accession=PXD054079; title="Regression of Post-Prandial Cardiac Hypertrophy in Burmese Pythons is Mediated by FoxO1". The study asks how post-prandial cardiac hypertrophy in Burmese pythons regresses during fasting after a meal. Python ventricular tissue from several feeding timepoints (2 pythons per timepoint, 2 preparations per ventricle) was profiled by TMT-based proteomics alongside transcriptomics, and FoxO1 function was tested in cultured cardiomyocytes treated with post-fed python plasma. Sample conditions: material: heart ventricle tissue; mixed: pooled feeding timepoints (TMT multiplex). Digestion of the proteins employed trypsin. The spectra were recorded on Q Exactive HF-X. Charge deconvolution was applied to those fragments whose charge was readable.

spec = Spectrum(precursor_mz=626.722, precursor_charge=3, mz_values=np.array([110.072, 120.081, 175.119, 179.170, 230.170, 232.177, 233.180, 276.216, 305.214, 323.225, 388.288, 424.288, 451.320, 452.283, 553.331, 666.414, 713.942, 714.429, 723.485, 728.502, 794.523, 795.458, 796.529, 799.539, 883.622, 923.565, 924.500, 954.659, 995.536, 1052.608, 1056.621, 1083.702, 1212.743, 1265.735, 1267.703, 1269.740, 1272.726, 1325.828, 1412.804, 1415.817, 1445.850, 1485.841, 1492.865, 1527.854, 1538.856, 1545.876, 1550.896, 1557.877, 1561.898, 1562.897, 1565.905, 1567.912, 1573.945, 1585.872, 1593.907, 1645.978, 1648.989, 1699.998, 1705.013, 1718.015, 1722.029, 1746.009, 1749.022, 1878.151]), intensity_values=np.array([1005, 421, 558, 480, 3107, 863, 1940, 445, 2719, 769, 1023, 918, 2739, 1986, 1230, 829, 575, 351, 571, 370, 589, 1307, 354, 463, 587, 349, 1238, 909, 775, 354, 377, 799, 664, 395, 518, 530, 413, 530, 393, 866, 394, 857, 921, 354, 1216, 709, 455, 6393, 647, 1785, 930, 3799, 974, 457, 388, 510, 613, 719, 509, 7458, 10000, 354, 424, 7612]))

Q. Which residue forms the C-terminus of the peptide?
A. Lysine (K).

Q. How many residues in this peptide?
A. 8 residues.

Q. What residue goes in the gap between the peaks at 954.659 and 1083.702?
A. The distance between the peaks is 129.043, which fits the residue mass of glutamate (E), 129.043.

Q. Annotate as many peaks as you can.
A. 451.320 = y1+ +K(+304.21); 883.622 = y2+ +K(+304.21); 954.659 = y3+ +A; 1083.702 = y4+ +E; 1212.743 = y5+ +E; 1325.828 = y6+ +L; 713.942 = y7++ +T; 452.283 = b1+ +(+304.21)-F; 553.331 = b2+ +T; 666.414 = b3+ +L; 795.458 = b4+ +E; 924.500 = b5+ +E; 995.536 = b6+ +A; 714.429 = b7++ +K(+304.21); 424.288 = a1+; 1878.151 = precursor+; 120.081 = imm(F); 305.214 = tag ion

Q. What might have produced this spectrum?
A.
#1 (+304.21)-FTLEEAK(+304.21)K(+304.21) | almost certain, 99%